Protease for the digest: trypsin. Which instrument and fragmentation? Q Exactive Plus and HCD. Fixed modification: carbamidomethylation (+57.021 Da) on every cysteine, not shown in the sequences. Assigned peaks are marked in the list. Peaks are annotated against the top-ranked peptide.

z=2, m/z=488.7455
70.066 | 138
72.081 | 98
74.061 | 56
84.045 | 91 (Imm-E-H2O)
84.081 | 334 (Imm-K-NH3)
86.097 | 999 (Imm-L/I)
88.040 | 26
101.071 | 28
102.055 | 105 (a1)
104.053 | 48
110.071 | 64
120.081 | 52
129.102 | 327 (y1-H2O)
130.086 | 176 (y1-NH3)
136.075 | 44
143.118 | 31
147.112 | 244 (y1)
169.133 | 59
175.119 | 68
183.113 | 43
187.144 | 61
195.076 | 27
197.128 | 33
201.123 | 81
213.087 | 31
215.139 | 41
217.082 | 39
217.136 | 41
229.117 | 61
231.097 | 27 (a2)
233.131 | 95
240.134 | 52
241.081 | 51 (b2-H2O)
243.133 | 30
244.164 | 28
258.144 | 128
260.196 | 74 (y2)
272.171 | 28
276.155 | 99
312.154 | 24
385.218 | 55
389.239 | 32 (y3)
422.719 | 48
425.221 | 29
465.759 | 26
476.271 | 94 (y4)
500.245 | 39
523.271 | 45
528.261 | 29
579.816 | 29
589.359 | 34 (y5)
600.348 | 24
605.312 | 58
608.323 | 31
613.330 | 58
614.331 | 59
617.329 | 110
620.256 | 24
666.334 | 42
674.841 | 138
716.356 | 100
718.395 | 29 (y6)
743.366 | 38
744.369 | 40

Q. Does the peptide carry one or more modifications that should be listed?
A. Nope.

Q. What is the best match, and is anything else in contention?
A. EEEISELK
Probability: 95%

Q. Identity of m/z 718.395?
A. The signal at m/z 718.395 is annotated y6: the last 6 residues (EISELK), charge 1+.

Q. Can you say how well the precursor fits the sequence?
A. The error is +0.4 ppm relative to the theoretical m/z of 488.7453.